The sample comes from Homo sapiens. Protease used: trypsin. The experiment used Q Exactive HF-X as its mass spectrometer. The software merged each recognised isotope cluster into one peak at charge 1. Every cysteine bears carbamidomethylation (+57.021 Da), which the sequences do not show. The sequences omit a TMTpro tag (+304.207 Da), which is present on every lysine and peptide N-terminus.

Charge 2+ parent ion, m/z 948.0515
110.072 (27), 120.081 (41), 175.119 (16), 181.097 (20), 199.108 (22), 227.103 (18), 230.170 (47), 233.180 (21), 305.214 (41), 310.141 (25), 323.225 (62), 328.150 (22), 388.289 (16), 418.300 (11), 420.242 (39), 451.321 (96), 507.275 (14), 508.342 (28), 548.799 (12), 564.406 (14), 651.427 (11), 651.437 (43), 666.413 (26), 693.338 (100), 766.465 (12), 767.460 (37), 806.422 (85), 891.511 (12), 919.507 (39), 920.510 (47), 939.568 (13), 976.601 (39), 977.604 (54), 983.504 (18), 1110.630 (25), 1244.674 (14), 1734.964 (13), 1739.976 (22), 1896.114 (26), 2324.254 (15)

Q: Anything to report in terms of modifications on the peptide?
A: Modifications to report: none.

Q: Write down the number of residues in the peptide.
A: 12 residues in total.

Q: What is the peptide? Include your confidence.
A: DSADLLPLDSLK
Certainty: confident, 99%
Other contenders: none

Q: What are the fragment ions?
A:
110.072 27 ?
120.081 41 ?
175.119 16 ?
181.097 20 ?
199.108 22 ?
227.103 18 ?
230.170 47 ?
233.180 21 ?
305.214 41 tag ion
310.141 25 ?
323.225 62 ?
328.150 22 ?
388.289 16 ?
418.300 11 ?
420.242 39 b1
451.321 96 y1
507.275 14 b2
508.342 28 ?
548.799 12 ?
564.406 14 y2
651.427 11 ?
651.437 43 y3
666.413 26 ?
693.338 100 b4
766.465 12 y4
767.460 37 ?
806.422 85 b5
891.511 12 a6
919.507 39 b6
920.510 47 ?
939.568 13 ?
976.601 39 y6
977.604 54 ?
983.504 18 ?
1110.630 25 ?
1244.674 14 b9
1734.964 13 ?
1739.976 22 ?
1896.114 26 ?
2324.254 15 ?

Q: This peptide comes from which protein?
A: Nuclear receptor-interacting protein 2 (NRIP2, Q9BQI9), residues 95 to 106.

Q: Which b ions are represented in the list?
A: b1, b2, b4, b5, b6 and b9.